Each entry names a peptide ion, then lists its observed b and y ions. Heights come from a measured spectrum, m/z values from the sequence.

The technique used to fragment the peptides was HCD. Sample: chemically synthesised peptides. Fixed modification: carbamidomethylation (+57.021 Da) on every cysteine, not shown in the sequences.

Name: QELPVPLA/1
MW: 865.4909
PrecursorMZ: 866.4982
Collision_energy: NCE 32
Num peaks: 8
203.139 4 y2
258.108 32 b2
300.192 100 y3
371.193 42 b3
468.245 14 b4
496.313 15 y5
567.314 11 b5
609.397 4 y6

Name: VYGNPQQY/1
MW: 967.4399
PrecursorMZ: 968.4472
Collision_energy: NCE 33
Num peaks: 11
182.081 4 y1
263.139 17 b2
310.140 39 y2
320.160 7 b3
434.203 22 b4
438.198 6 y3
531.256 9 b5
535.251 100 y4
649.294 3 y5
659.315 11 b6
787.373 7 b7

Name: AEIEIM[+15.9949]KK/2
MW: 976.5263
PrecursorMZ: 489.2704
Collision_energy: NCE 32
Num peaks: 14
147.113 8 y1
201.087 100 b2
268.167 2 y4(2+)
275.208 18 y2
314.171 9 b3
332.689 5 y5(2+)
389.231 53 y6(2+)
422.243 26 y3
443.214 6 b4
453.752 9 y7(2+)
535.327 47 y4
664.370 81 y5
777.454 82 y6
906.496 6 y7

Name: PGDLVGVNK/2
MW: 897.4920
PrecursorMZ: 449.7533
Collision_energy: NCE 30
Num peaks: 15
147.113 42 y1
155.081 25 b2
261.156 58 y2
270.108 77 b3
360.224 10 y3
383.193 40 b4
417.246 63 y4
482.261 18 b5
516.314 43 y5
539.282 14 b6
629.398 21 y6
638.351 7 b7
744.425 26 y7
752.394 2 b8
801.446 100 y8

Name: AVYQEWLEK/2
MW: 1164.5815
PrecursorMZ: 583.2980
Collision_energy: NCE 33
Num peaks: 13
147.113 17 y1
171.113 38 b2
276.155 23 y2
334.176 4 b3
389.239 25 y3
416.714 2 y6(2+)
498.245 9 y7(2+)
575.319 36 y4
591.277 3 b5
704.361 62 y5
832.420 49 y6
995.483 100 y7
1094.552 4 y8

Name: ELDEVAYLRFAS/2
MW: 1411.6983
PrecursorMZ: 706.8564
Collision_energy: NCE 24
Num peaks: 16
243.134 14 b2
324.155 5 y3
358.161 13 b3
480.257 26 y4
487.203 15 b4
586.272 19 b5
593.341 24 y5
618.817 13 b10(2+)
657.309 11 b6
756.404 49 y6
827.441 100 y7
926.509 24 y8
933.456 13 b8
1055.552 7 y9
1089.557 11 b9
1170.579 18 y10

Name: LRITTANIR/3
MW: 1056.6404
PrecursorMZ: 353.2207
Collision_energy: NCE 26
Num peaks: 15
175.119 24 y1
242.666 7 b4(2+)
270.192 20 b2
287.669 3 y5(2+)
288.203 27 y2
383.277 9 b3
402.246 100 y3
472.785 5 y8(2+)
473.283 73 y4
484.324 25 b4
574.331 24 y5
585.372 34 b5
656.409 10 b6
675.378 3 y6
770.452 2 b7